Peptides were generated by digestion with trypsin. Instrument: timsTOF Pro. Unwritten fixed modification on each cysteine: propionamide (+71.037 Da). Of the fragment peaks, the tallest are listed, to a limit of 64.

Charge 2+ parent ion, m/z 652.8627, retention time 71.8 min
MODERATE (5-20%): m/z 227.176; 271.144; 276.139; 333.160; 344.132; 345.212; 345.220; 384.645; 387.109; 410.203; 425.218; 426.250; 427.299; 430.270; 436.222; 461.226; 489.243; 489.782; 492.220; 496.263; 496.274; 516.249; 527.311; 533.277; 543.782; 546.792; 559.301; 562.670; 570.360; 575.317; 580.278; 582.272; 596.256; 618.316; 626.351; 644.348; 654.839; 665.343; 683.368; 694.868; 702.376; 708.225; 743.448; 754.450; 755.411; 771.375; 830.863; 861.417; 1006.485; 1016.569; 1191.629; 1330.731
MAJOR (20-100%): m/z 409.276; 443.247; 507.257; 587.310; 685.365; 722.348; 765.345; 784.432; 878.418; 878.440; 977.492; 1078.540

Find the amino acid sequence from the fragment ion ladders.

Precursor neutral mass is 1303.711 Da (m/z 652.8627, charge state 2+).

y ions in order from the C-terminus, measured from water plus a proton (19.018):
y 436.222: +417.204 = residues left unassigned
y 507.257: +71.035 = A
y 765.345: +258.088 = tentatively E + E
y 878.440: +113.095 = L/I
y 977.492: +99.052 = V
y 1078.540: +101.048 = T
y 1191.629: +113.089 = L/I
From the end of the y ladder to the whole peptide (MH+): 113.09 = L/I

b-ion series, N-terminus onward, starting at 1.007 (a proton):
b2 227.176: +226.169 = tentatively L/I + L/I
b4 427.299: +200.123 = a mass that would fit L/I + S, or T + V

Partial sequence: LLTVL<258.088>A<417.204>. L stands for leucine or isoleucine, which have the same mass.

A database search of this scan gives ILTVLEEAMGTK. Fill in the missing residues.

258.088: EE, 258.085 by calculation
417.204: MGTK, 417.205 by calculation
The peptide's calculated mass is 1303.706 Da.

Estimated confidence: near certain, 99%
Annotated peaks:
- 227.176: b2
- 409.276: b4-18
- 427.299: b4
- 436.222: y4
- 443.247: int. TVLE
- 489.243: y9^2+
- 507.257: y5
- 587.310: y11-18^2+
- 644.348: precursor-17^2+
- 765.345: y7
- 861.417: y8-17
- 878.440: y8
- 977.492: y9
- 1078.540: y10
- 1191.629: y11